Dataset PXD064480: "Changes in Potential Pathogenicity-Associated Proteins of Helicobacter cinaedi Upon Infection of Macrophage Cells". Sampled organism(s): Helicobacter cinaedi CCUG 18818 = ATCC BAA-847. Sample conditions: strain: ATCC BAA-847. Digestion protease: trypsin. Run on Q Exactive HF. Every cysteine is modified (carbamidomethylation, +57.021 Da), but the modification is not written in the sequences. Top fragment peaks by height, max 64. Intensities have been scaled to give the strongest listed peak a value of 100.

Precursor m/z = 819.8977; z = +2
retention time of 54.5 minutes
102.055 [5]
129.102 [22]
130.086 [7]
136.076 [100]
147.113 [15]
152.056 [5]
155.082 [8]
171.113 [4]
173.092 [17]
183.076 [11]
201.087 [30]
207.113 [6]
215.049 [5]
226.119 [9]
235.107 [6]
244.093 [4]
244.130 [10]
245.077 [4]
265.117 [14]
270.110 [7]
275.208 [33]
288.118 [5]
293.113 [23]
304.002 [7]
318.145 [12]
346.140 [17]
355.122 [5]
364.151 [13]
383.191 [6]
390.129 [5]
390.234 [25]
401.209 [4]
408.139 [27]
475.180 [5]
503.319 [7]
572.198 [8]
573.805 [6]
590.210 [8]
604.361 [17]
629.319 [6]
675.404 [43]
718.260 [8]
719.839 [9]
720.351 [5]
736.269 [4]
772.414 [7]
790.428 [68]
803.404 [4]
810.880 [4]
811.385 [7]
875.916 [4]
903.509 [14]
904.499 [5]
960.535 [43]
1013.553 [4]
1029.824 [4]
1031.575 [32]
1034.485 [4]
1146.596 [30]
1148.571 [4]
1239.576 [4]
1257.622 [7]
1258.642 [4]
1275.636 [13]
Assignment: EAYEDAGLN(+0.98)ATIDKK
P(correct): 99%
Other contenders: none found
Calculated monoisotopic mass: 1637.7784 Da
Precursor mass error: +1.5 ppm
Cleavages seen: 13 of 14
Observed mass: 1637.781 Da
Assignments: {"a1": 102.055, "y1-H2O": 129.102, "y1-NH3": 130.086, "imm(Y)": 136.076, "y1": 147.113, "internal-GL": 171.113, "a2": 173.092, "b2-H2O": 183.076, "b2": 201.087, "internal-AY-CO": 207.113, "internal-AY": 235.107, "internal-DAG": 244.093, "internal-DK": 244.130, "internal-ED": 245.077, "internal-YE-CO": 265.117, "internal-N(+0.98)AT-H2O": 270.110, "y2": 275.208, "internal-N(+0.98)AT": 288.118, "internal-YE": 293.113, "b3-H2O": 346.140, "b3": 364.151, "internal-YED-H2O": 390.129, "y3": 390.234, "internal-YED": 408.139, "b4-H2O": 475.180, "y4": 503.319, "y11(2+)": 573.805, "b5-H2O": 590.210, "y5": 604.361, "y12-H2O(2+)": 629.319, "y6": 675.404, "b7-H2O": 718.260, "b7": 736.269, "y7-H2O": 772.414, "y7": 790.428, "precursor-H2O(2+)": 810.880, "precursor-NH3(2+)": 811.385, "y8": 903.509, "y9": 960.535, "y10-H2O": 1013.553, "y10": 1031.575, "y11": 1146.596, "y12-H2O": 1257.622, "y12": 1275.636}